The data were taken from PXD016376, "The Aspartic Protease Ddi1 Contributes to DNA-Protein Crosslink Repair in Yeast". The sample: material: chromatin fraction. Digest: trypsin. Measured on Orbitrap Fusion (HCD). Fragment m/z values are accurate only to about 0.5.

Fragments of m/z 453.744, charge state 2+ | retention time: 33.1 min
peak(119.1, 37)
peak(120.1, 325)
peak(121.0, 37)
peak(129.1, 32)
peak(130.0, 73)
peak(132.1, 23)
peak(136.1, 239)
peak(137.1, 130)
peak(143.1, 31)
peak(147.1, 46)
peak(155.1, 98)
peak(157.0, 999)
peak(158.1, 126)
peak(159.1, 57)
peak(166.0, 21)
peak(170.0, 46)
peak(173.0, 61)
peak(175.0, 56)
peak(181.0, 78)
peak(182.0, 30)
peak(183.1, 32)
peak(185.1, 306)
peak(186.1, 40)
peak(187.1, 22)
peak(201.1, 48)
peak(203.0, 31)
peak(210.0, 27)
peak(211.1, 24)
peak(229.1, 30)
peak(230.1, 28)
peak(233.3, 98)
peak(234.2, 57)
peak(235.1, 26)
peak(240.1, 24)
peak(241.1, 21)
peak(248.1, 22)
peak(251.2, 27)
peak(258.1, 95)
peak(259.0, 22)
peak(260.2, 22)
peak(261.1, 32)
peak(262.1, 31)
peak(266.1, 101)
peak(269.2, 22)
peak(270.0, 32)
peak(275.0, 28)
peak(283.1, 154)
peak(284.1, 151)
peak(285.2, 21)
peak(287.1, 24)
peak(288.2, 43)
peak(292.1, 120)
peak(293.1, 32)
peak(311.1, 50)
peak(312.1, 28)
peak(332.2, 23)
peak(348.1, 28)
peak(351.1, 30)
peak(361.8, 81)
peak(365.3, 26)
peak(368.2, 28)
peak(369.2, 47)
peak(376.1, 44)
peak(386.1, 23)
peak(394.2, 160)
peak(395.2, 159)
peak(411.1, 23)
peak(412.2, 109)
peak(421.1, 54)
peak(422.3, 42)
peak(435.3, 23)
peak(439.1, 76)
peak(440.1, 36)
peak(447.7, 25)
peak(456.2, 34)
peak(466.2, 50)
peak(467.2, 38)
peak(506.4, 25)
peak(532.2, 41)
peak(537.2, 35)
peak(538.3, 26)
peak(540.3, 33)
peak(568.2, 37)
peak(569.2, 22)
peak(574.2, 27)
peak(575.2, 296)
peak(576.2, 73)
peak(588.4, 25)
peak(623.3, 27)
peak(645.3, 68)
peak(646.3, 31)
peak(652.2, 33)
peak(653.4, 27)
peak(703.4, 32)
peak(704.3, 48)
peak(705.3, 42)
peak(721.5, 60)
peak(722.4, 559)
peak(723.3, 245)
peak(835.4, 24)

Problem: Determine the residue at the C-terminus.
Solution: It is lysine (K).

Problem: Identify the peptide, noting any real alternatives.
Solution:
1. ALFYQEK[Label:13C(6)15N(2)]: very high

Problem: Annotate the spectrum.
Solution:
- a2, 157.0
- y5, 722.4
- imm(F), 120.1
- b2, 185.1
- y4, 575.2
- y5 13C, 723.3
- imm(Y), 136.1
- y3-18, 394.2
- y2, 284.1
- y3, 412.2
- y2-18, 266.1
- y1, 155.1
- y5^2, 361.8
- y4 13C, 576.2
- y5-18, 704.3
- b5, 623.3
- y6, 835.4
- b3, 332.2

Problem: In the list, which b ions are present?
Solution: b2, b3 and b5.

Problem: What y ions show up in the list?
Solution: y1, y2, y3, y4, y5 and y6.

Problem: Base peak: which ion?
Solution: That peak, m/z 157.0, is a2: the first 2 residues (AL), charge 1+, minus CO.

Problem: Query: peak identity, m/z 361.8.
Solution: m/z 361.8 represents y5^2, namely the last 5 residues (FYQEK), charge 2+.